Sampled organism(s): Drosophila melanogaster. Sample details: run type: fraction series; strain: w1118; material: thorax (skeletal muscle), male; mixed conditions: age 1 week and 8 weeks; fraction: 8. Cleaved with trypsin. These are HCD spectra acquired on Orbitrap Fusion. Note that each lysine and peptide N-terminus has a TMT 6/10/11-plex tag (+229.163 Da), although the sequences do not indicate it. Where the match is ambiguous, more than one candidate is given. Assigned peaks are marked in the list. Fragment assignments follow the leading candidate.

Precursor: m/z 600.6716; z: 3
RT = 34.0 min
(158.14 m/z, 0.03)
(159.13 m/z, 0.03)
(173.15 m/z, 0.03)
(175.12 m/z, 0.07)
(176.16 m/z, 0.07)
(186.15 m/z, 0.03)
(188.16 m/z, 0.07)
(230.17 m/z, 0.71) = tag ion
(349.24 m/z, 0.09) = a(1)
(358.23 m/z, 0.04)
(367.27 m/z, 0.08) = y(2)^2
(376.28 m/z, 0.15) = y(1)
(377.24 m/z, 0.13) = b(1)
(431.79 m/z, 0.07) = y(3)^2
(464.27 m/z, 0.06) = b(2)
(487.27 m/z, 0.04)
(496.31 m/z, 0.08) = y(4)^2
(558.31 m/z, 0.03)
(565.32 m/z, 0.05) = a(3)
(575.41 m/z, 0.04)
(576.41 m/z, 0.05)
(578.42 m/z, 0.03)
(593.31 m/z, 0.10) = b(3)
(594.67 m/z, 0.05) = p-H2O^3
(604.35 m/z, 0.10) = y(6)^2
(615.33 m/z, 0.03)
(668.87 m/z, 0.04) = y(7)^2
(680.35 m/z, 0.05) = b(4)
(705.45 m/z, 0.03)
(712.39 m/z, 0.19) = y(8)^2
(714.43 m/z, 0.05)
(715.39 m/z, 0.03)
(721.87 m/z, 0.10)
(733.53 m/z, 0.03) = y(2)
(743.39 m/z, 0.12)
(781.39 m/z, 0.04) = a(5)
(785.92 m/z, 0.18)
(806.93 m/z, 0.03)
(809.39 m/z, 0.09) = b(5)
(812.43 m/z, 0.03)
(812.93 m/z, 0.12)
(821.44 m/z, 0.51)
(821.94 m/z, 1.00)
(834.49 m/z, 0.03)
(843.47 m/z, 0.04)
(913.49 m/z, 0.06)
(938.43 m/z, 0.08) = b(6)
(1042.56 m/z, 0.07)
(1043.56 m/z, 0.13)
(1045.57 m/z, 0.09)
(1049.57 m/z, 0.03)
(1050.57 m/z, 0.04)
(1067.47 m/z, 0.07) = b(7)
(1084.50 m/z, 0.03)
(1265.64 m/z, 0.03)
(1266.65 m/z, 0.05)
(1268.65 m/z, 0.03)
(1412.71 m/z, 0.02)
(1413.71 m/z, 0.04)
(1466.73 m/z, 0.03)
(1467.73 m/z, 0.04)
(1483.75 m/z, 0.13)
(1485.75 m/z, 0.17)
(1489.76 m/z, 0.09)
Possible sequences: {"FSESEEEKK": "almost certain"}
Chemical formula: C71[13C]12H133N14[15N]3O26; Explained intensity: 37%; Backbone bonds with an ion: 8 of 8; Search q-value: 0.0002; Precursor neutral mass: 1798.993 Da; Residues whose order the peaks leave open: none